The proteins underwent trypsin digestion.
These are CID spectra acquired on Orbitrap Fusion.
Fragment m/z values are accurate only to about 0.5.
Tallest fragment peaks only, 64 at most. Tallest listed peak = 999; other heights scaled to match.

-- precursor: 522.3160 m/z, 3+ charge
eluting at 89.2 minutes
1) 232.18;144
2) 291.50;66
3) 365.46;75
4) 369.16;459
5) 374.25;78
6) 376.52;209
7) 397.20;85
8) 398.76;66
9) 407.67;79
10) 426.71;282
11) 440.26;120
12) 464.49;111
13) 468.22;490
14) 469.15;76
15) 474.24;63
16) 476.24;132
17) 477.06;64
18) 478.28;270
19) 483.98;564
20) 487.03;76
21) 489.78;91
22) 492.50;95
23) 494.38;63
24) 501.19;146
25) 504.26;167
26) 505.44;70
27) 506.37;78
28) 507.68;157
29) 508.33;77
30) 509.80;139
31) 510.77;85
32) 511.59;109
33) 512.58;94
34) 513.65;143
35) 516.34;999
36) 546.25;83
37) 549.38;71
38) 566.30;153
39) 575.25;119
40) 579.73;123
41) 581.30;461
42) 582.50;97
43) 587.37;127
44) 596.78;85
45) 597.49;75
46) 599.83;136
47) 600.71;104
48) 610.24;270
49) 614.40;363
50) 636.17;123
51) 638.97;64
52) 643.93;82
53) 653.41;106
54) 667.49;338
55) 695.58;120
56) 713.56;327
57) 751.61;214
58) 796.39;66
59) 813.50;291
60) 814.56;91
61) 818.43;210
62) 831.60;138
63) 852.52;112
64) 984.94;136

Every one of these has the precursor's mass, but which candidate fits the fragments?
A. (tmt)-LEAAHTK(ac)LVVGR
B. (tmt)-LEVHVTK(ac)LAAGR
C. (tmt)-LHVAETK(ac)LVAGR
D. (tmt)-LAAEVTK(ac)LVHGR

Candidate D, (tmt)-LAAEVTK(ac)LVHGR. Counting the matched b and y ions gives 13 for A, 6 for B, 6 for C and 18 for D.

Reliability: 99%
Assigned peaks:
| m/z | ion |
|---|---|
| 232.18 | y2 |
| 369.16 | y3 |
| 468.22 | y4 |
| 581.30 | y5 |
| 291.50 | y5^2 |
| 751.61 | y6 |
| 376.52 | y6^2 |
| 852.52 | y7 |
| 426.71 | y7^2 |
| 476.24 | y8^2 |
| 614.40 | b4 |
| 713.56 | b5 |
| 549.38 | b8^2 |
| 667.49 | b10^2 |
| 464.49 | b11^3 |
| 398.76 | b6-H2O^2 |
| 483.98 | b7-H2O^2 |
| 516.34 | precursor-H2O^3 |
| 469.15 | y4 13C |
| 582.50 | y5 13C |